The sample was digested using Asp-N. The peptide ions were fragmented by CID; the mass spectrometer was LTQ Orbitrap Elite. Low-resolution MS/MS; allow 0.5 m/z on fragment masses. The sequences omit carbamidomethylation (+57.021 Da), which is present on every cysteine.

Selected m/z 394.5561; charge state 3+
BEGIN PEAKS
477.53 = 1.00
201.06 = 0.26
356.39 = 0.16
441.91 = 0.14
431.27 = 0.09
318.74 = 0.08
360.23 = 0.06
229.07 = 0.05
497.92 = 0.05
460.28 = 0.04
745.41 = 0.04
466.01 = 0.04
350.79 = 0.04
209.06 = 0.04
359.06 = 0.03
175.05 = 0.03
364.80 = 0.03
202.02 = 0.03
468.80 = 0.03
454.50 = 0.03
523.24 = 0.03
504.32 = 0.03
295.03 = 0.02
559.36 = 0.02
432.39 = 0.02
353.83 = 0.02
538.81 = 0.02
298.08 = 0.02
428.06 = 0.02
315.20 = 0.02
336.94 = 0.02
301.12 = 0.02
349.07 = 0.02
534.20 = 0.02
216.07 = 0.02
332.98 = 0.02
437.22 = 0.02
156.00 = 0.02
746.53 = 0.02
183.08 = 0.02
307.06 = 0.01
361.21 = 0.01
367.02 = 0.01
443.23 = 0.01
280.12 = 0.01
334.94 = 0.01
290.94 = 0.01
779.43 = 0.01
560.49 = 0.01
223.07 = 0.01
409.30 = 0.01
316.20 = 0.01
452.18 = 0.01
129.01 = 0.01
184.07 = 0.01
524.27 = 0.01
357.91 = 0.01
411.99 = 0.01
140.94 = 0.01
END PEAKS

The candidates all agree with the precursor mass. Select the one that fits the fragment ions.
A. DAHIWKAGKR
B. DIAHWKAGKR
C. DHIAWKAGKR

Option B, DIAHWKAGKR.

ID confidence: near certain, 99%
Ion assignments: 175.05 is y1 | 201.06 is a2 | 229.07 is b2 | 318.74 is y8+++ | 356.39 is y9+++ | 360.23 is y3 | 361.21 is y3 isotope | 431.27 is y4 | 432.39 is y4 isotope | 441.91 is y7++ | 477.53 is y8++ | 504.32 is b9++ | 559.36 is y5 | 560.49 is y5 isotope | 745.41 is y6 | 746.53 is y6 isotope